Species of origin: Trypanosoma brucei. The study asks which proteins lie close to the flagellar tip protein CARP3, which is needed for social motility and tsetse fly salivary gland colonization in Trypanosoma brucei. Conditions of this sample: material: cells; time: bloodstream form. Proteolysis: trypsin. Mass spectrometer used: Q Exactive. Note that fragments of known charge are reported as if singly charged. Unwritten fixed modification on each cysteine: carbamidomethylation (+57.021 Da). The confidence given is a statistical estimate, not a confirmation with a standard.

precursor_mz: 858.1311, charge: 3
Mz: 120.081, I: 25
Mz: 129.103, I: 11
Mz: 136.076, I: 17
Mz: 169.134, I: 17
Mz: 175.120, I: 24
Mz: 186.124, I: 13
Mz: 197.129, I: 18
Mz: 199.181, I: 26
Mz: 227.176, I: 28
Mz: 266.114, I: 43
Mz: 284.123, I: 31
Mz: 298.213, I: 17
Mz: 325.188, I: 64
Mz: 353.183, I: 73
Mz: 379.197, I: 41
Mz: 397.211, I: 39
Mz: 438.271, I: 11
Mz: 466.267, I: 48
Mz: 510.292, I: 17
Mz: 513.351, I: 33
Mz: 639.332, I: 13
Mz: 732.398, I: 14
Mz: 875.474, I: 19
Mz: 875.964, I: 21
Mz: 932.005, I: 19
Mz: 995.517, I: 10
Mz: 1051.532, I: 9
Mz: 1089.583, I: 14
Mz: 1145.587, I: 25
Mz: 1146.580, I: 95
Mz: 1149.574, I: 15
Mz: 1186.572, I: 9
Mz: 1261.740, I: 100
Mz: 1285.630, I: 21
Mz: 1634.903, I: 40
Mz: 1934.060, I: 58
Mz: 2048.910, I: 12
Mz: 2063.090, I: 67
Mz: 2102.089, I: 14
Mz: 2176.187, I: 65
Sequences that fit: {"(fo)-GPTLLEALDMLEPPVRPSDKPLR": "35%"}
Precursor neutral mass: 2571.371 Da
Interpreted peaks:
- y11, 1261.740
- y18, 2063.090
- y19, 2176.187
- y17, 1934.060
- b3-18, 266.114
- b4-18, 379.197
- y14, 1634.903
- b4, 397.211
- y4, 513.351
- b3, 284.123
- internal LL, 227.176
- internal LL-28, 199.181
- y1, 175.120
- y15(2+), 875.474
- y16(2+), 932.005
- internal PV, 197.129
- b5, 510.292
- internal PV-28, 169.134
- b6, 639.332
- b10-18, 1051.532